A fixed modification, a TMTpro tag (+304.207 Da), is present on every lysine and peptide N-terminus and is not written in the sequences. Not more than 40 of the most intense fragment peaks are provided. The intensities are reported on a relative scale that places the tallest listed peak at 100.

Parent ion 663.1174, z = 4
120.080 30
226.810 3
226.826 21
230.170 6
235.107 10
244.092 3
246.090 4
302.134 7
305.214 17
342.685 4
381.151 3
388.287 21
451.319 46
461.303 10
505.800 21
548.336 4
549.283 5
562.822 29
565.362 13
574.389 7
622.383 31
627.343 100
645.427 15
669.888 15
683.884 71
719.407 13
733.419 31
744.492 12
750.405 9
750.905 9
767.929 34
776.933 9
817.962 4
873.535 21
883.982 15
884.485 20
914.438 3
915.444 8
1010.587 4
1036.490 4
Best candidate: GVLAVEHNELVSVDFNGNK (prob. 0.99)
Molecular formula: C105[13C]14H191N27[15N]4O36
Calculated monoisotopic mass: 2648.4419 Da
Cleavages seen: 15 of 18
Measured neutral mass: 2648.440 Da
Residues the ladder does not order: G1-V2, V13-D14, F15-N16
Fragment assignments:
- y1, 451.32
- y2, 565.36
- y3, 622.38
- b2, 461.30
- b3, 574.39
- b4, 645.43
- b5, 744.49
- b6, 873.54
- b7, 1010.59
- b7^2, 505.80
- b8^2, 562.82
- b9^2, 627.34
- b10^2, 683.88
- b11^2, 733.42
- b12^2, 776.93
- b14^2, 883.98
- y2-NH3, 548.34
- b12-H2O^2, 767.93
- b13-NH3^2, 817.96
- internal NE, 244.09
- internal SVD, 302.13
- internal EHN, 381.15
- Imm-F, 120.08
- whole tag, 305.21
- b14^2 iso1, 884.49

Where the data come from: The sample derives from Bdellovibrio bacteriovorus HD100. Sample details: strain: HD100 and K-12 MG1655; material: cell pellet; genotype: wild type; medium: Ca/HEPES buffer. Proteolytic enzyme: trypsin. Source instrument: Orbitrap Fusion Lumos.